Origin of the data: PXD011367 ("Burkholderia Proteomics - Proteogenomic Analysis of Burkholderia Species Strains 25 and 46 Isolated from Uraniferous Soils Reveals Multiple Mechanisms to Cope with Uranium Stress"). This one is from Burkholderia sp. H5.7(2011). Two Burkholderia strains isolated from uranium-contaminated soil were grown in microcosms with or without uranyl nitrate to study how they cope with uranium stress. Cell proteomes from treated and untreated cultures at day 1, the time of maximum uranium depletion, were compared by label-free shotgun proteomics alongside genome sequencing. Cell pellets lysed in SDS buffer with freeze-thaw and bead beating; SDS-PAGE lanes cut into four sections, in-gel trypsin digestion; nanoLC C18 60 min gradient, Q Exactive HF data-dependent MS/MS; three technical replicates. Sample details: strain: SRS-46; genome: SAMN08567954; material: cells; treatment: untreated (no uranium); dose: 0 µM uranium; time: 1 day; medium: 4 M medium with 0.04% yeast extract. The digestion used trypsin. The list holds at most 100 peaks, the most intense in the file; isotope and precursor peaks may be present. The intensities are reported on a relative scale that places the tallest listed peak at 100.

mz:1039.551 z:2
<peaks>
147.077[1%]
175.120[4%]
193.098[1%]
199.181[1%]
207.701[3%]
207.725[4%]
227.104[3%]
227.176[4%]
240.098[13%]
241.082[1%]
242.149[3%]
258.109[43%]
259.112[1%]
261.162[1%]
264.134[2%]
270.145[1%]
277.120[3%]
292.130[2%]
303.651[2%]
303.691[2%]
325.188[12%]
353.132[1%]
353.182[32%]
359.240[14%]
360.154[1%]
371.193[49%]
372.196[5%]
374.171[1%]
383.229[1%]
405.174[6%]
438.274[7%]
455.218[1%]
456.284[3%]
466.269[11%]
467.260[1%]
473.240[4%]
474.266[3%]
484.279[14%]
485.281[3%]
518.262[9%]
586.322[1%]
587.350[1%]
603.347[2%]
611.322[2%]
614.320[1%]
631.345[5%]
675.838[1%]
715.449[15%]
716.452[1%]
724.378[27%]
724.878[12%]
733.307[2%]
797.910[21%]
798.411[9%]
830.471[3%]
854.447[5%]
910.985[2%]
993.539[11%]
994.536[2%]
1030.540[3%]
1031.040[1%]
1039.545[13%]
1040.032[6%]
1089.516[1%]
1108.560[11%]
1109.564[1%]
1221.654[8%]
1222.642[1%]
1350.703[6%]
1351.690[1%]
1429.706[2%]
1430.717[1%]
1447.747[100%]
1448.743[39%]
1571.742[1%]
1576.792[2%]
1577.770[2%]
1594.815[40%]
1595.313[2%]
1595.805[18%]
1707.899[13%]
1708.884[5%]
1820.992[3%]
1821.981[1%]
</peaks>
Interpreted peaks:
ion	m/z
y1	175.120
y3	359.240
y4	474.266
y5	587.350
y6	715.449
y7	830.471
y8	993.539
y9	1108.560
y10	1221.654
y10²⁺	611.322
y11	1350.703
y11²⁺	675.838
y12	1447.747
y12²⁺	724.378
y13	1594.815
y13²⁺	797.910
y14	1707.899
y14²⁺	854.447
y15	1820.992
y15²⁺	910.985
b2	258.109
b3	371.193
b4	484.279
b5	631.345
y13-H2O	1576.792
y13-NH3	1577.770
b2-H2O	240.098
b2-NH3	241.082
b3-H2O	353.182
b4-H2O	466.269
b4-NH3	467.260
b5-NH3	614.320
a4	456.284
a5	603.347
prec-H2O²⁺	1030.540
prec²⁺	1039.545
int. II-CO	199.181
int. PE	227.104
int. II	227.176
int. QI	242.149
int. IF	261.162
int. FPE	374.171
int. PEIDYD	733.307
b2 13C	259.112
b3 13C	372.196
b4 13C	485.281
y6 13C	716.452
y12²⁺ 13C	724.878
y13²⁺ 13C	798.411
y8 13C	994.536
prec-H2O²⁺ 13C	1031.040
y9 13C	1109.564
y12 13C	1448.743
y13 13C	1595.805
y15 13C	1821.981
Peptide: EQIIFPEIDYDKIDALR
Probability correct: 0.99
Chemical formula: C95H148N22O30
Matched intensity: 88%
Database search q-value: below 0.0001
Stretches of unproven order: E1-Q2, A15-L16